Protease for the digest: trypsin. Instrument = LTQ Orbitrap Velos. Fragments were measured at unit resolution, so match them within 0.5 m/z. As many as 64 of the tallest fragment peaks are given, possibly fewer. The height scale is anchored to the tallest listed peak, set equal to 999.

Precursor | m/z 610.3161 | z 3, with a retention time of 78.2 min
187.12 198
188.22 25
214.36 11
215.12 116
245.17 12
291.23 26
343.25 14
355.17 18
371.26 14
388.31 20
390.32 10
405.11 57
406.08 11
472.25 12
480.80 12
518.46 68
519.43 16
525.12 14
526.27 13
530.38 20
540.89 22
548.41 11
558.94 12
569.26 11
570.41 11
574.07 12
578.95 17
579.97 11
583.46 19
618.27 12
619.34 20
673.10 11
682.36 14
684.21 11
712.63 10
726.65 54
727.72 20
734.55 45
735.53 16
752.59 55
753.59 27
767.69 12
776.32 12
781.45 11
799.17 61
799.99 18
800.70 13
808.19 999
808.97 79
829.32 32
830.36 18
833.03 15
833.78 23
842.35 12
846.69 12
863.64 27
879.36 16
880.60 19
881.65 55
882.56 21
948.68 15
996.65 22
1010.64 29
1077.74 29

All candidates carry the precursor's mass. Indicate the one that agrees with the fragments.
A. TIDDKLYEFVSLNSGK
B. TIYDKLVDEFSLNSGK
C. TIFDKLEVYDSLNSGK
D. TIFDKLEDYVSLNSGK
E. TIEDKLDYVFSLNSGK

Chosen: B (TIYDKLVDEFSLNSGK).

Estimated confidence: 99%
Assigned peaks: y3 291.23 | y5 518.46 | y7 752.59 | y8 881.65 | y9 996.65 | y13²⁺ 726.65 | y14²⁺ 808.19 | b2 215.12 | b9 1077.74 | y8-H2O 863.64 | y14-H2O²⁺ 799.17 | y2-NH3 or a2 187.12 | y5 13C 519.43 | y7 13C 753.59 | y8 13C 882.56